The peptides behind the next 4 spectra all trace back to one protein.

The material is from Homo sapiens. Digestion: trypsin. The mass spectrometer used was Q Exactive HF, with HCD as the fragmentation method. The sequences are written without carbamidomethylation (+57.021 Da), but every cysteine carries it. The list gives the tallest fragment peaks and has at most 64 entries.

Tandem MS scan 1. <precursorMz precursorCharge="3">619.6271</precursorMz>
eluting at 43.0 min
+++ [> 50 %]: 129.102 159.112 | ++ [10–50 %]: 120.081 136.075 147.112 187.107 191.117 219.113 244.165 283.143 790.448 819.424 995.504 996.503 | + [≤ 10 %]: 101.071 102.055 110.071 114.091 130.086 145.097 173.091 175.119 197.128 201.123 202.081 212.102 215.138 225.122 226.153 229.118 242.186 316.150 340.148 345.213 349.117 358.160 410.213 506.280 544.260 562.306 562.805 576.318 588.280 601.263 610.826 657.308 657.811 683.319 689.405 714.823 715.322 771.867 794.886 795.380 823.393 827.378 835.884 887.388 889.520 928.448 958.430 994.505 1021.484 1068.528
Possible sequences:
* SVELDLNQAHM(+15.99)EETPK, very high, 99%
Marked peaks: [(147.112, "y(1)"), (244.165, "y(2)"), (345.213, "y(3)"), (887.388, "y(7)"), (958.430, "y(8)"), (657.308, "y(11)++"), (714.823, "y(12)++"), (835.884, "y(14)++"), (187.107, "b(2)"), (316.150, "b(3)"), (544.260, "b(5)"), (129.102, "y(1)-H2O"), (130.086, "y(1)-NH3"), (226.153, "y(2)-H2O"), (229.118, "y(4)-NH3++"), (823.393, "y(7)-CH4SO"), (827.378, "y(14)-NH3++"), (159.112, "a(2)"), (340.148, "internal ELD-H2O"), (358.160, "internal ELD"), (101.071, "Imm-Q"), (102.055, "Imm-E"), (110.071, "Imm-H"), (657.811, "y(11)++ 13C"), (715.322, "y(12)++ 13C")]

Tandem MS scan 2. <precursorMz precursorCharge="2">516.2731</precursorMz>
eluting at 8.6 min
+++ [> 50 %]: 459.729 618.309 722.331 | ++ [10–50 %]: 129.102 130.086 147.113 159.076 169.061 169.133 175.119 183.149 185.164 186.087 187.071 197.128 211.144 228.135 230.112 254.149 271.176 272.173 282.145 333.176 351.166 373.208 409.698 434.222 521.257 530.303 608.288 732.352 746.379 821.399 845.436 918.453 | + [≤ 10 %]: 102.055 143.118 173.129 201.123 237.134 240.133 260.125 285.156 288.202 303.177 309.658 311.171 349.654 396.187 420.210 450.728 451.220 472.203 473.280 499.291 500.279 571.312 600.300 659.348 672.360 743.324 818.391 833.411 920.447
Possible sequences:
* IPVNSTGTDK, very high, 99%
Marked peaks: [(147.113, "y(1)"), (420.210, "y(4)"), (521.257, "y(5)"), (608.288, "y(6)"), (722.331, "y(7)"), (821.399, "y(8)"), (918.453, "y(9)"), (459.729, "y(9)++"), (211.144, "b(2)"), (129.102, "y(1)-H2O"), (130.086, "y(1)-NH3"), (450.728, "y(9)-H2O++"), (451.220, "y(9)-NH3++"), (183.149, "a(2)"), (260.125, "internal TGT"), (311.171, "internal PVN")]

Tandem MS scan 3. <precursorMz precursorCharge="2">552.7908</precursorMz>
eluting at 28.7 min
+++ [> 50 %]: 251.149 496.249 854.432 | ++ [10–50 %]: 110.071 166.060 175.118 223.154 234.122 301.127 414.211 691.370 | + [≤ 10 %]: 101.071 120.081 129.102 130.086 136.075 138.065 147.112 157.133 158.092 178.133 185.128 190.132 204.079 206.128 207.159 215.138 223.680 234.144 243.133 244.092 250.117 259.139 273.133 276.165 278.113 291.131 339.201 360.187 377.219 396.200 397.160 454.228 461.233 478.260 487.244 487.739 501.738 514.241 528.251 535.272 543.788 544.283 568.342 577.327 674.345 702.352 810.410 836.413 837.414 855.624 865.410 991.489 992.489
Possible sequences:
* LHYNVTTTR, very high, 99%
Marked peaks: [(175.118, "y(1)"), (276.165, "y(2)"), (478.260, "y(4)"), (577.327, "y(5)"), (691.370, "y(6)"), (854.432, "y(7)"), (991.489, "y(8)"), (496.249, "y(8)++"), (251.149, "b(2)"), (414.211, "b(3)"), (528.251, "b(4)"), (158.092, "y(1)-NH3"), (259.139, "y(2)-NH3"), (360.187, "y(3)-NH3"), (461.233, "y(4)-NH3"), (674.345, "y(6)-NH3"), (837.414, "y(7)-NH3"), (487.244, "y(8)-H2O++"), (487.739, "y(8)-NH3++"), (396.200, "b(3)-H2O"), (223.154, "a(2)"), (543.788, "parent-H2O++"), (544.283, "parent-NH3++"), (250.117, "internal YN-CO"), (273.133, "internal HY-CO"), (278.113, "internal YN"), (301.127, "internal HY"), (514.241, "internal HYNV"), (110.071, "Imm-H"), (136.075, "Imm-Y"), (992.489, "y(8) 13C")]

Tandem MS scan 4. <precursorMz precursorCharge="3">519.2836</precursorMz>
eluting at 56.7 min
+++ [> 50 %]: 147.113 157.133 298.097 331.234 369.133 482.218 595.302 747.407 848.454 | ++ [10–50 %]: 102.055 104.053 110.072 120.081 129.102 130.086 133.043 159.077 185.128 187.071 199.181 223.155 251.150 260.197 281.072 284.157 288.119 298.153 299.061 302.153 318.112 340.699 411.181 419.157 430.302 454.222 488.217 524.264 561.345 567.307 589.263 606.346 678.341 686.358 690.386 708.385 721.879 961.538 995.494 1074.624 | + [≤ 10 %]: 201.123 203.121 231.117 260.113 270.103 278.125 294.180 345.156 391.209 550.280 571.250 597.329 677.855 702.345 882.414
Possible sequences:
* LACHILTGEMVAIK, very high, 99%
Marked peaks: [(147.113, "y(1)"), (260.197, "y(2)"), (331.234, "y(3)"), (430.302, "y(4)"), (561.345, "y(5)"), (690.386, "y(6)"), (747.407, "y(7)"), (848.454, "y(8)"), (961.538, "y(9)"), (1074.624, "y(10)"), (606.346, "y(11)++"), (686.358, "y(12)++"), (721.879, "y(13)++"), (185.128, "b(2)"), (345.156, "b(3)"), (482.218, "b(4)"), (595.302, "b(5)"), (298.153, "b(5)++"), (708.385, "b(6)"), (995.494, "b(9)"), (129.102, "y(1)-H2O"), (130.086, "y(1)-NH3"), (157.133, "a(2)"), (454.222, "a(4)"), (567.307, "a(5)"), (159.077, "internal TG"), (187.071, "internal GE"), (203.121, "internal MV-CO"), (223.155, "internal HI-CO"), (231.117, "internal MV"), (251.150, "internal HI"), (270.103, "internal CH-CO"), (288.119, "internal TGE"), (298.097, "internal CH"), (302.153, "internal MVA"), (318.112, "internal GEM"), (369.133, "internal ACH"), (411.181, "internal CHI"), (419.157, "internal TGEM"), (524.264, "internal CHIL"), (102.055, "Imm-E"), (104.053, "Imm-M"), (110.072, "Imm-H"), (133.043, "Imm-C(cam)")]

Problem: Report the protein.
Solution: Maternal embryonic leucine zipper kinase (MELK, Q14680).

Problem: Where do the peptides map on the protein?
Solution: LACHILTGEMVAIK (27-40), IPVNSTGTDK (482-491), SVELDLNQAHMEETPK (505-520), LHYNVTTTR (559-567).

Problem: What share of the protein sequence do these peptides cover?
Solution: They cover 8% of the protein, 49 of its 651 residues.